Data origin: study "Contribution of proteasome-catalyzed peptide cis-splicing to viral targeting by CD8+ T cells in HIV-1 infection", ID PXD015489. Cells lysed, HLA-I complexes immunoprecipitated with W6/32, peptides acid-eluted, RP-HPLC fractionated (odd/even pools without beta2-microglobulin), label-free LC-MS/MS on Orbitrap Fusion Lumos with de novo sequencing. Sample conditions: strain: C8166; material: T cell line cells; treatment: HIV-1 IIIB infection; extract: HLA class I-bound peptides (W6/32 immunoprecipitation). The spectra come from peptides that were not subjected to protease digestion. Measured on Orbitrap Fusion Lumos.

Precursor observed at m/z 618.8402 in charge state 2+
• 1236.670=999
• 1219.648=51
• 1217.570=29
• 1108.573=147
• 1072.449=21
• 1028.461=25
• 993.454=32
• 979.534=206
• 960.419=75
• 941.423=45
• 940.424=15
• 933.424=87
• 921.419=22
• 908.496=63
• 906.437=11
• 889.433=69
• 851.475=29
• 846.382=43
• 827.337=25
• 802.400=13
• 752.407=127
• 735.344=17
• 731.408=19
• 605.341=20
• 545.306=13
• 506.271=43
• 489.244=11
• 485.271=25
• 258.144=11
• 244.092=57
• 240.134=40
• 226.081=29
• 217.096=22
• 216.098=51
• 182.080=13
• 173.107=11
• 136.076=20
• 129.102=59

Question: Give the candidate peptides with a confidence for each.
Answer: KEAGVFVPRSF, 0.99

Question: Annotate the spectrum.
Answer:
240.134  b2-H2O
258.144  b2
485.271  b5
489.244  y4-NH3
506.271  y4
605.341  y5
731.408  b7
752.407  y6
851.475  y7
908.496  y8
979.534  y9
1108.573  y10
1236.670  prec

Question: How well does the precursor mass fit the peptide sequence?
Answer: Calc. m/z 618.8404, error -0.3 ppm.

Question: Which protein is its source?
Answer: ATP-citrate synthase (ACLY, P53396), residues 780 to 790.